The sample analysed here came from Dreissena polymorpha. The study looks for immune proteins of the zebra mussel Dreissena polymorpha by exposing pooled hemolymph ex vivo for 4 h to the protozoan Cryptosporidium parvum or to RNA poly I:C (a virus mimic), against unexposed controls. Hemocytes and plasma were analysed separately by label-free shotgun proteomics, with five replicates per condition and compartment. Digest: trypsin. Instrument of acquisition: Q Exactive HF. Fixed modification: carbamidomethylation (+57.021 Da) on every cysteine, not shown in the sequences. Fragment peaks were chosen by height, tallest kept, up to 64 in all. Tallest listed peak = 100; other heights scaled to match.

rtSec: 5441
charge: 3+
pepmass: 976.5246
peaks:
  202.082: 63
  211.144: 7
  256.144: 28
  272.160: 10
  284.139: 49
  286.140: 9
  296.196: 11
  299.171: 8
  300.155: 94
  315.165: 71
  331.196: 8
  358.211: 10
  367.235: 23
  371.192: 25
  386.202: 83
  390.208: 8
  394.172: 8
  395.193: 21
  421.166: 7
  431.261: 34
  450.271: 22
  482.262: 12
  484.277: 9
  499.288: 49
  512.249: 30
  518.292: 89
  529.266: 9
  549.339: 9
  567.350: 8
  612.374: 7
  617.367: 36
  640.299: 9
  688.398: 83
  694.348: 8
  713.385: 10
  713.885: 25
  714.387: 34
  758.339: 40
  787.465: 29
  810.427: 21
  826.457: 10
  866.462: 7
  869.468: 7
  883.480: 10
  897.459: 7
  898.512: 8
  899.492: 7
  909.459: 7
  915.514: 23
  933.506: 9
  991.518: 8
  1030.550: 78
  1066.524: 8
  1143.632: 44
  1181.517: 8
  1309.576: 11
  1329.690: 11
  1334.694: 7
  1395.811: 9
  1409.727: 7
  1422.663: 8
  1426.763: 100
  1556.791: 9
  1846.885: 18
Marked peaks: b2 202.082, PW-CO internal 256.144, PW internal 284.139, NLA internal 299.171, b3 315.165, DVGV internal 371.192, b4 386.202, y4 431.261, b5-NH3 482.262, b5 499.288, PWLD internal 512.249, y5 518.292, b6 612.374, y6 617.367, y7 688.398, y13++ 713.885, y13++ iso1 714.387, y8 787.465, b8 826.457, b9-NH3 866.462, b9 883.480, y9-NH3 898.512, y9 915.514, y10 1030.550, y11 1143.632, y12 1329.690, y13-NH3 1409.727, y13 1426.763
Likeliest peptide: SNLAIIDVGVVSGFEPWLDQVAVSGNLK
Estimated confidence: 0.99
Other candidates: none found
Theoretical neutral mass: 2926.5440 Da | Precursor error: +2.7 ppm | Matched intensity: 68% | Backbone bonds with an ion: 17 of 27 | From protein: Alpha-macroglobulin receptor-binding domain-containing protein (DPMN_108714, A0A9D4K9B6) | Protein positions: 215-242 | Organism: Dreissena polymorpha | Measured neutral mass: 2926.552 Da